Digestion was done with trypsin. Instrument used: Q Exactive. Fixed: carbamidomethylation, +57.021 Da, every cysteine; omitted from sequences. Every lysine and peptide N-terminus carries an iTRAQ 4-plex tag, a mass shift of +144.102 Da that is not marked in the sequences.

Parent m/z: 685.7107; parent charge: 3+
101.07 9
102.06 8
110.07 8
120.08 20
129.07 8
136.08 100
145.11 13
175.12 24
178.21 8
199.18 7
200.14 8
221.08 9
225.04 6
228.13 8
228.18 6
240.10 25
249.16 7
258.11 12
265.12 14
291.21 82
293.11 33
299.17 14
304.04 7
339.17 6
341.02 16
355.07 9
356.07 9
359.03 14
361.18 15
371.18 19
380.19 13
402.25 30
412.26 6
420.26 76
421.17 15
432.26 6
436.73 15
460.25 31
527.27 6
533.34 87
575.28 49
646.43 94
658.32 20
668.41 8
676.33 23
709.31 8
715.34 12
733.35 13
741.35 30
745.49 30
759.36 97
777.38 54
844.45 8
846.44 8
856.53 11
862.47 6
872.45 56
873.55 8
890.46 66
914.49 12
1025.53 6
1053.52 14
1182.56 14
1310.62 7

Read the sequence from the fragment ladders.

A neutral mass of 2054.110 Da follows from the precursor at m/z 685.7107 with charge 3+.

The y-ion series, read from the C-terminus, with a start of 19.018 (water plus a proton):
y1 291.21: +272.19 = K(+144.10)
y2 420.26: +129.05 = E
y3 533.34: +113.08 = L/I
y4 646.43: +113.09 = L/I
y5 745.49: +99.06 = V
y6 873.55: +128.06 = Q
Beyond the last y ion, up to the whole peptide (MH+): 1181.57 = a stretch that the mass alone does not identify

The b series goes from the N-terminus, and its starting value is a proton (1.007):
b2 361.18: +360.17 = possibly D + T, or E + S, after taking off the terminal +144.10 (order not shown)
b3 460.25: +99.07 = V
b4 575.28: +115.03 = D
b5 676.33: +101.05 = T
b6 777.38: +101.05 = T
b7 890.46: +113.08 = L/I
b8 1053.52: +163.06 = Y
b9 1182.56: +129.04 = E
b10 1310.62: +128.06 = Q

Together the steps give [gap 360.17]VDTTLYEQVLLEK, with each open stretch written as its mass. Mass does not tell L from I, so L stands for either.

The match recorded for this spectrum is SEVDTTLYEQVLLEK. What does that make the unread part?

Gap 360.17 -> [iTRAQ4plex]-SE (360.177)
The whole peptide comes to 2054.103 Da, against 2054.110 measured.

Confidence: confident, 99%
Peak assignments:
mz,ion
101.07,imm. Q
102.06,imm. E
136.08,imm. Y
145.11,tag ion
200.14,internal QV-CO
228.13,internal QV
240.10,internal EQ-H2O
258.11,internal EQ
265.12,internal YE-CO
291.21,y1
293.11,internal YE
361.18,b2
402.25,y2-H2O
420.26,y2
421.17,internal YEQ
432.26,a3
460.25,b3
533.34,y3
575.28,b4
646.43,y4
658.32,b5-H2O
676.33,b5
745.49,y5
759.36,b6-H2O
777.38,b6
856.53,y6-NH3
862.47,a7
872.45,b7-H2O
873.55,y6
890.46,b7
1025.53,a8
1053.52,b8
1182.56,b9
1310.62,b10